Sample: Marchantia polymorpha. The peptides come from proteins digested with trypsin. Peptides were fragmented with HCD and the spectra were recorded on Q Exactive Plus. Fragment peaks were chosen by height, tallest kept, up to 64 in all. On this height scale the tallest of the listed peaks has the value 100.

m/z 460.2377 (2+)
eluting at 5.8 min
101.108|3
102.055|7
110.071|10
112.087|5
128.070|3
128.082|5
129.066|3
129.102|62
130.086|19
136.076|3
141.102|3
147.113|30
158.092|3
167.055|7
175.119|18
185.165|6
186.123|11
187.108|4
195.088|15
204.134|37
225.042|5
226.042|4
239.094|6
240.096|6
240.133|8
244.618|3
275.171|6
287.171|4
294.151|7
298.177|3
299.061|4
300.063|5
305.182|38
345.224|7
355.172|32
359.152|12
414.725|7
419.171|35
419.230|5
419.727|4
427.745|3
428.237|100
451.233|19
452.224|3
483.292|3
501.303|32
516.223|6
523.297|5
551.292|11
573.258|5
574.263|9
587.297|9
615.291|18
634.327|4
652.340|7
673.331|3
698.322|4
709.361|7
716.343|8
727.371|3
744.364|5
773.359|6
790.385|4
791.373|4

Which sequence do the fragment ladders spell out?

Taking the precursor at m/z 460.2377 with its charge of 2+, we get a neutral mass of 918.461 Da.

For the y series, read from the C-terminus and start from water plus a proton (19.018):
y1 147.113: +128.095 = K
y2 204.134: +57.021 = G
y3 305.182: +101.048 = T
y5 501.303: +196.121 = a gap, perhaps P + V
MH+ - last y ion: 418.17 = unidentified residues

b series, N-terminal residue first, counted from a proton (1.007):
b? 419.171: +418.164 = unidentified residues
b? 516.223: +97.052 = P
b? 615.291: +99.068 = V
b? 716.343: +101.052 = T
b? 773.359: +57.016 = G
Step from the last b ion to MH+ less water: 128.10 = K

That gives [gap 418.164]PVTGK; these steps do not settle the rest.

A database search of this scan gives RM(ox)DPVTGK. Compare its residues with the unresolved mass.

RM(ox)D weighs 418.163, for the gap of 418.164.
Calculated mass 918.459 Da; observed 918.461 Da.

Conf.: confident
Fragment annotation: {"147.113": "y1", "204.134": "y2", "305.182": "y3", "501.303": "y5", "419.171": "b3", "516.223": "b4", "615.291": "b5", "716.343": "b6", "773.359": "b7", "129.102": "y1-H2O", "130.086": "y1-NH3", "186.123": "y2-H2O", "187.108": "y2-NH3", "287.171": "y3-H2O", "483.292": "y5-H2O", "355.172": "b3-CH4SO", "452.224": "b4-CH4SO", "551.292": "b5-CH4SO", "652.340": "b6-CH4SO", "698.322": "b6-H2O", "709.361": "b7-CH4SO", "587.297": "a5", "428.237": "parent-CH4SO++", "451.233": "parent-H2O++", "298.177": "internal PVT", "101.108": "imm(K)", "112.087": "imm(R-NH3)"}